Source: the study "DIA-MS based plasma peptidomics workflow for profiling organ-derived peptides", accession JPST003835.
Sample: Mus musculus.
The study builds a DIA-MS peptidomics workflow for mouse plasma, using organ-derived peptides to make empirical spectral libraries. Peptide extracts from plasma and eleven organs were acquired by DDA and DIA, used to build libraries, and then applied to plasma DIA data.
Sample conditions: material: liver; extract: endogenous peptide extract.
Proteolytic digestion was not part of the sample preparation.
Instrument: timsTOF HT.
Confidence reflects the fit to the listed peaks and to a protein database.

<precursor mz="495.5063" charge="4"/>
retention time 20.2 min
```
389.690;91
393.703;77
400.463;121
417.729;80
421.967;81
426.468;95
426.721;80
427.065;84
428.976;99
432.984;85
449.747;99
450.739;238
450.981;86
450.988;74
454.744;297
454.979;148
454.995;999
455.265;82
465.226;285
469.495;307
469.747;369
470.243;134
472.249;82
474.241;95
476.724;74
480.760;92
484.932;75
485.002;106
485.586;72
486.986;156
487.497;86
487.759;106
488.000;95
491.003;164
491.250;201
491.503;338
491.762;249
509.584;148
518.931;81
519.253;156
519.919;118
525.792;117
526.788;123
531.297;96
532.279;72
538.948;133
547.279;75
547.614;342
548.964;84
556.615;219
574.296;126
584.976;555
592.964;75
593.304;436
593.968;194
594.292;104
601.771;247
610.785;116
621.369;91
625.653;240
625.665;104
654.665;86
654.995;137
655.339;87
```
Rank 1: SPWRRMDASDRGRLLY
Probability correct: 60%
Also possible: none of these 40%
Precursor neutral mass: 1977.996 Da
Interpreted peaks:
  465.226 b(7)^2
  491.003 precursor-H2O^4
  491.250 precursor-NH3^4
  491.503 precursor-NH3^4 iso1
  525.792 y(9)^2
  574.296 y(10)-H2O^2
  601.771 b(10)^2
  621.369 y(5)